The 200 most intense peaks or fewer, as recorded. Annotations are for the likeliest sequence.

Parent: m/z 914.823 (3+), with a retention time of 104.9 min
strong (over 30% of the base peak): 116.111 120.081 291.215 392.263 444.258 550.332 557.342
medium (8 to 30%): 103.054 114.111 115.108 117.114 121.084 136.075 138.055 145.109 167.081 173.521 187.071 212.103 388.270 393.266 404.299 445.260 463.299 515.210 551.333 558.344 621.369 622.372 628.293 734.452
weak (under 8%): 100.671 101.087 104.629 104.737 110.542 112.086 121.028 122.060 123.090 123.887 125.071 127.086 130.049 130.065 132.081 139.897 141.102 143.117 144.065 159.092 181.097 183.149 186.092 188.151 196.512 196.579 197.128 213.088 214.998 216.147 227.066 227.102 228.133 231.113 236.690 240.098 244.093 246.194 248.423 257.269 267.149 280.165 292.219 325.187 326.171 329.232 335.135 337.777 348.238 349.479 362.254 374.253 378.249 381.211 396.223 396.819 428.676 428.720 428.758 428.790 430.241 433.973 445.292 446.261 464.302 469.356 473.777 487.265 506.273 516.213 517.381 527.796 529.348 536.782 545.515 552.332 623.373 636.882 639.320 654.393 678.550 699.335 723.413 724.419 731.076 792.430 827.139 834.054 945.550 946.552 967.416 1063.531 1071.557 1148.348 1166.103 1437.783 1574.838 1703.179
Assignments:
- 291.215: y1 +K[iTRAQ4plex]
- 392.263: y2 +T
- 463.299: y3 +A
- 550.332: y4 +S
- 621.369: y5 +A
- 734.452: y6 +I
- 945.550: y8 +PN
- 216.147: b1 +[iTRAQ4plex]-A
- 329.232: b2 +L
- 444.258: b3 +D
- 557.342: b4 +L
- 654.393: b5 +P
- 374.253: y2-H2O
- 445.292: y3-H2O
- 723.413: b6-H2O
- 188.151: a1
- 529.348: a4
- 187.071: internal-GE
- 212.103: internal-PN
- 228.133: internal-NI
- 244.093: internal-GEG
- 325.187: internal-PNI
- 326.171: internal-DLP
- 396.223: internal-PNIA
- 515.210: internal-PSSGEG
- 120.081: imm F
- 145.109: tag ion
- 114.111: reporter
- 115.108: reporter
- 116.111: reporter
- 117.114: reporter
- 121.084: imm F isotope
- 292.219: y1 isotope
- 393.266: y2 isotope
- 445.260: b3 isotope
- 446.261: b3 2nd isotope
- 464.302: y3 isotope
- 516.213: internal-PSSGEG isotope
- 551.333: y4 isotope
- 552.332: y4 2nd isotope
- 558.344: b4 isotope
- 622.372: y5 isotope
- 623.373: y5 2nd isotope
- 946.552: y8 isotope
First choice: [iTRAQ4plex]-ALDLPSSGEGLAFFTFPNIASATK[iTRAQ4plex]
Chance of being right: 99%
Modified residues: an iTRAQ 4-plex tag on the N-terminus and an iTRAQ 4-plex tag on K24
Formula: C121[13C]6H196N28[15N]2O37
Cleavages seen: 12 of 23
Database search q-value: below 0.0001
From protein: Heme oxygenase 1 (HMOX1, P09601)
Protein positions: 154-177
Residues the ladder does not order: S6-F16, P17-N18

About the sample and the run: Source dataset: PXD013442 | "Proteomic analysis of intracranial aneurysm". The sample under study is from Homo sapiens. Conditions of this sample: material: brain vessel tissue; groups in itraq mix: control and three intracranial aneurysm subgroups (pooled). enzyme=trypsin. Tandem mass spectra were obtained on LTQ Orbitrap by means of HCD fragmentation.